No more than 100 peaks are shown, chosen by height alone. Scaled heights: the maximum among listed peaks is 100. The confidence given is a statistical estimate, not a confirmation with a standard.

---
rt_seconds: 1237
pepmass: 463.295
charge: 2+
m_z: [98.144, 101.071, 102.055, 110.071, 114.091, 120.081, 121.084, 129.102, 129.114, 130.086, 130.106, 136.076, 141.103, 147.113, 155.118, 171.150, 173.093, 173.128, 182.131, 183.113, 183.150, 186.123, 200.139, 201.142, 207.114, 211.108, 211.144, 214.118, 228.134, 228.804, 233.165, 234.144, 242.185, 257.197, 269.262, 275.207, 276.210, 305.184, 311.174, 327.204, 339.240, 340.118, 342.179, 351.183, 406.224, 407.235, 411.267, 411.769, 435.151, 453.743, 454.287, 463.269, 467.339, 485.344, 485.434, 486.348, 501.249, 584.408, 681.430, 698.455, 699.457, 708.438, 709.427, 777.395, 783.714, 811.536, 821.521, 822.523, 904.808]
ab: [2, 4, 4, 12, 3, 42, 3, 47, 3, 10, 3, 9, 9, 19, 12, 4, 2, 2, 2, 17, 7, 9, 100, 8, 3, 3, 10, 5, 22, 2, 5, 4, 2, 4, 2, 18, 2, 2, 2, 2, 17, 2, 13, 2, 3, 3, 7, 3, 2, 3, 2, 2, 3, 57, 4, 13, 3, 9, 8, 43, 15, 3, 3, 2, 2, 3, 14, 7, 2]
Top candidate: NINVPIKK (very strong, 99%)
Chemical formula: C42H76N12O11
Intensity explained: 67%
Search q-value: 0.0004
Neutral mass: 924.575 Da
Peak labels: y1-H2O = 129.102, y1-NH3 = 130.086, y1-H2O isotope = 130.106, y1 = 147.113, internal-PI-CO = 183.150, internal-NV-CO = 186.123, a2 = 200.139, a2 isotope = 201.142, b2-NH3 = 211.108, internal-PI = 211.144, internal-NV = 214.118, b2 = 228.134, internal-IK = 242.185, y2-H2O = 257.197, y2 = 275.207, y2 isotope = 276.210, internal-INV = 327.204, internal-PIK = 339.240, b3 = 342.179, precursor-H2O^2+ = 454.287, y4 = 485.344, y4 isotope = 486.348, y5 = 584.408, y6-NH3 = 681.430, y6 = 698.455, y6 isotope = 699.457, y7 = 811.536

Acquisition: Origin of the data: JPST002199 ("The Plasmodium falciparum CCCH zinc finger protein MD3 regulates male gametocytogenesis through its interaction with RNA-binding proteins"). The proteins had been digested by trypsin. Acquired with HCD fragmentation.